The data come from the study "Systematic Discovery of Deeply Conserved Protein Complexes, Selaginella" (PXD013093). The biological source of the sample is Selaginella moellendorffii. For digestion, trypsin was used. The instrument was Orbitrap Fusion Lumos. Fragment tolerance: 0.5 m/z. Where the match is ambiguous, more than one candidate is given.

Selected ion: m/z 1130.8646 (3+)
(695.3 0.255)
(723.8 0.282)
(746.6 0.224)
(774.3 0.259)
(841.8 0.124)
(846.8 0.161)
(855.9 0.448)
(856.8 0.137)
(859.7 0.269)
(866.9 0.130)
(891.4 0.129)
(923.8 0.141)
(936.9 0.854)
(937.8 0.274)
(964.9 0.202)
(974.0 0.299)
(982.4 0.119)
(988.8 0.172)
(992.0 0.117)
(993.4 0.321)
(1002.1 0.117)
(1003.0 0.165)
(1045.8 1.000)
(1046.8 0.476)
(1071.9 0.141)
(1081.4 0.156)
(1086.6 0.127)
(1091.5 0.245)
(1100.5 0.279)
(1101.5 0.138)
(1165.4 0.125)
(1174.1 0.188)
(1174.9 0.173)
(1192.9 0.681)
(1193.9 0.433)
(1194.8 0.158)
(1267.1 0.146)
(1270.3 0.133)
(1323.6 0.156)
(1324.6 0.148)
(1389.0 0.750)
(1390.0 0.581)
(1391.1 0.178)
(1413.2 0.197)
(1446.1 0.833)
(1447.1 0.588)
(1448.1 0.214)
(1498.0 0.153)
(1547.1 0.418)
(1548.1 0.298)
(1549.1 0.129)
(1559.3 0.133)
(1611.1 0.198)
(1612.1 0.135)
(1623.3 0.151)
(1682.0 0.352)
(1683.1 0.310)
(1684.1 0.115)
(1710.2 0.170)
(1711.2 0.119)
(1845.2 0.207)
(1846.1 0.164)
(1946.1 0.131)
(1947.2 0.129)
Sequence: ISYLDDESSKDDELAYTGPVFGELDENLQK - very likely
Modifications: none
Elemental formula: C148H224N34O57
Monoisotopic mass: 3389.5675 Da
Mass error: +1.3 ppm
Explained intensity: 70%
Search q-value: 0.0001
Neutral mass: 3389.572 Da
Order not shown by the fragments: I1-E13, P19-V20, D25-K30
Annotated peaks:
(695.3 0.255) (y12²⁺)
(723.8 0.282) (y13²⁺)
(746.6 0.224) (y6)
(774.3 0.259) (y14²⁺)
(841.8 0.124) (b15²⁺)
(846.8 0.161) (y15-H2O²⁺ or y23-H2O³⁺)
(855.9 0.448) (y15²⁺)
(856.8 0.137) (unknown)
(859.7 0.269) (y7)
(866.9 0.130) (unknown)
(891.4 0.129) (y16²⁺)
(923.8 0.141) (unknown)
(936.9 0.854) (unknown)
(937.8 0.274) (unknown)
(964.9 0.202) (b17-H2O²⁺)
(974.0 0.299) (unknown)
(982.4 0.119) (unknown)
(988.8 0.172) (y8)
(992.0 0.117) (unknown)
(993.4 0.321) (b18-H2O²⁺)
(1002.1 0.117) (b18²⁺)
(1003.0 0.165) (unknown)
(1045.8 1.000) (y9)
(1046.8 0.476) (y9 iso1)
(1071.9 0.141) (unknown)
(1081.4 0.156) (unknown)
(1086.6 0.127) (unknown)
(1091.5 0.245) (b20-H2O²⁺)
(1100.5 0.279) (b20²⁺)
(1101.5 0.138) (unknown)
(1165.4 0.125) (unknown)
(1174.1 0.188) (unknown)
(1174.9 0.173) (unknown)
(1192.9 0.681) (y10)
(1193.9 0.433) (y10 iso1)
(1194.8 0.158) (unknown)
(1267.1 0.146) (unknown)
(1270.3 0.133) (unknown)
(1323.6 0.156) (b24²⁺)
(1324.6 0.148) (unknown)
(1389.0 0.750) (y12)
(1390.0 0.581) (y12 iso1)
(1391.1 0.178) (unknown)
(1413.2 0.197) (unknown)
(1446.1 0.833) (y13)
(1447.1 0.588) (y13 iso1)
(1448.1 0.214) (unknown)
(1498.0 0.153) (b13)
(1547.1 0.418) (y14)
(1548.1 0.298) (y14 iso1)
(1549.1 0.129) (unknown)
(1559.3 0.133) (unknown)
(1611.1 0.198) (b14)
(1612.1 0.135) (b14 iso1)
(1623.3 0.151) (unknown)
(1682.0 0.352) (b15)
(1683.1 0.310) (b15 iso1)
(1684.1 0.115) (unknown)
(1710.2 0.170) (y15)
(1711.2 0.119) (y15 iso1)
(1845.2 0.207) (b16)
(1846.1 0.164) (b16 iso1)
(1946.1 0.131) (b17)
(1947.2 0.129) (b17 iso1)